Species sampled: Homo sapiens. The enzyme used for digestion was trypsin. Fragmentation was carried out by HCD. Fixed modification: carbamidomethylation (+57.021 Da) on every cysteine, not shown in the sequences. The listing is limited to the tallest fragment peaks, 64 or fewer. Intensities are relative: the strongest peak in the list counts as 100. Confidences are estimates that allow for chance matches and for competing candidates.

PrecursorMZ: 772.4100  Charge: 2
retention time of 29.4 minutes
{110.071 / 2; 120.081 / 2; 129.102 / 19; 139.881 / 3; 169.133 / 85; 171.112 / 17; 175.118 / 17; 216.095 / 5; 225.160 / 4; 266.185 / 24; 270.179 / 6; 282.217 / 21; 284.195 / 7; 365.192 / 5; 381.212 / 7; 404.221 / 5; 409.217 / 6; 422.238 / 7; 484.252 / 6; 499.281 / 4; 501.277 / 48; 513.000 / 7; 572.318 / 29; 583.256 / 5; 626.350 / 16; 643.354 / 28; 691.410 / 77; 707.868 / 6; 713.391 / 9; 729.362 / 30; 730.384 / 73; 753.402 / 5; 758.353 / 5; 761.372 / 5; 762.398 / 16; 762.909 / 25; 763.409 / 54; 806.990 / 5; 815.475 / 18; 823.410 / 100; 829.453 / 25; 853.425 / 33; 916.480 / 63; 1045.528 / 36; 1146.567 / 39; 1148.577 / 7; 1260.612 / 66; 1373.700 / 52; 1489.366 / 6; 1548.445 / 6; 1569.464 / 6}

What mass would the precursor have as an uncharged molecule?
1542.805 Da, calculated as (m/z − 1.00728) × 2.

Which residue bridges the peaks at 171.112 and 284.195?
gap=113.083; residue=leucine or isoleucine (L/I); residue mass=113.084

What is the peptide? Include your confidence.
(+42.01)-KLNTESVSAAPSAAR
Conf.: very strong
Also possible: none found

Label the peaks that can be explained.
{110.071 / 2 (none); 120.081 / 2 (none); 129.102 / 19 (none); 139.881 / 3 (none); 169.133 / 85 (none); 171.112 / 17 (b1); 175.118 / 17 (y1); 216.095 / 5 (int NT); 225.160 / 4 (none); 266.185 / 24 (b2-H2O); 270.179 / 6 (none); 282.217 / 21 (none); 284.195 / 7 (b2); 365.192 / 5 (none); 381.212 / 7 (b3-NH3); 404.221 / 5 (y4); 409.217 / 6 (none); 422.238 / 7 (none); 484.252 / 6 (y5-NH3); 499.281 / 4 (b4); 501.277 / 48 (y5); 513.000 / 7 (none); 572.318 / 29 (y6); 583.256 / 5 (none); 626.350 / 16 (none); 643.354 / 28 (y7); 691.410 / 77 (none); 707.868 / 6 (none); 713.391 / 9 (none); 729.362 / 30 (none); 730.384 / 73 (y8); 753.402 / 5 (none); 758.353 / 5 (none); 761.372 / 5 (none); 762.398 / 16 (none); 762.909 / 25 (none); 763.409 / 54 (precursor-H2O++); 806.990 / 5 (none); 815.475 / 18 (none); 823.410 / 100 (none); 829.453 / 25 (y9); 853.425 / 33 (none); 916.480 / 63 (y10); 1045.528 / 36 (y11); 1146.567 / 39 (y12); 1148.577 / 7 (none); 1260.612 / 66 (y13); 1373.700 / 52 (y14); 1489.366 / 6 (none); 1548.445 / 6 (none); 1569.464 / 6 (none)}

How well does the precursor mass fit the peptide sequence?
The error is +3.4 ppm relative to the theoretical m/z of 772.4074.

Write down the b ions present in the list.
b1, b2 and b4.

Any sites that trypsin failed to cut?
1 missed: after K1.